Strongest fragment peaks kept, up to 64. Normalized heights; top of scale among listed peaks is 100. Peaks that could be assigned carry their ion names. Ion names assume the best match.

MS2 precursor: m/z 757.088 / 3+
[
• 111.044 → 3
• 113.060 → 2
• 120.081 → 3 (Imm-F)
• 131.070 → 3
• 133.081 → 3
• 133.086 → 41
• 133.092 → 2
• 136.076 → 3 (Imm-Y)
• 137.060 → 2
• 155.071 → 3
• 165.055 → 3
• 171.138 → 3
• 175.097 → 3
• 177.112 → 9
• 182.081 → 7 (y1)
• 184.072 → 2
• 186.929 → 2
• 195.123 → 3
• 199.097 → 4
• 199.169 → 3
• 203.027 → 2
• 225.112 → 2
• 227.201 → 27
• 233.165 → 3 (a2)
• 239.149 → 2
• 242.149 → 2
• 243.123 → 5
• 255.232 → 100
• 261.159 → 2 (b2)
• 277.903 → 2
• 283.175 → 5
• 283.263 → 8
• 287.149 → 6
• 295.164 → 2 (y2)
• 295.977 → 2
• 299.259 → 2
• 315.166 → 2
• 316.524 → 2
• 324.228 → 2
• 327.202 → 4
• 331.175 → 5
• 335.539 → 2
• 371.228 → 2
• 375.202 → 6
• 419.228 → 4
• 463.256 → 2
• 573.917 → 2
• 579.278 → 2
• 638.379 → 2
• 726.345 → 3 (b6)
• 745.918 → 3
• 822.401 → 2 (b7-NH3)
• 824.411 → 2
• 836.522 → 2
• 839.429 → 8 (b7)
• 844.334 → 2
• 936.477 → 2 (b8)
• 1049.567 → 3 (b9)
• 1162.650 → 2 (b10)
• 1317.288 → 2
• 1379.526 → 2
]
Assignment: LFYTSNIPIILQSALVSNLY
Conf.: probable, 90%
Close rivals: none close
Modifications: none; Molecular formula: C108H169N23O30; Calculated monoisotopic mass: 2268.2406 Da; Intensity explained: 12%; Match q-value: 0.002; Precursor neutral mass: 2268.242 Da

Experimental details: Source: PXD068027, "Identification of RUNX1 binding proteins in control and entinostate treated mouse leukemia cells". The sample comes from Mus musculus. Nuclear lysate anti-RUNX1 immunoprecipitation; chloroform/methanol cleanup, DTT/iodoacetamide, trypsin digestion, C18 cleanup; nano-LC C18 50 cm, 155 min gradient. Sample details: strain: CM+ leukemia cells (Cbfb+/56M, Mx1-Cre+), mixed C57BL/6;129S background; material: leukemia cells, nuclear lysate; health: acute myeloid leukemia; treatment: vehicle (DMSO); time: 24 h; extract: anti-RUNX1 immunoprecipitation. Peptides were generated by digestion with trypsin. Acquisition details: instrument Orbitrap Fusion Lumos, fragmentation HCD.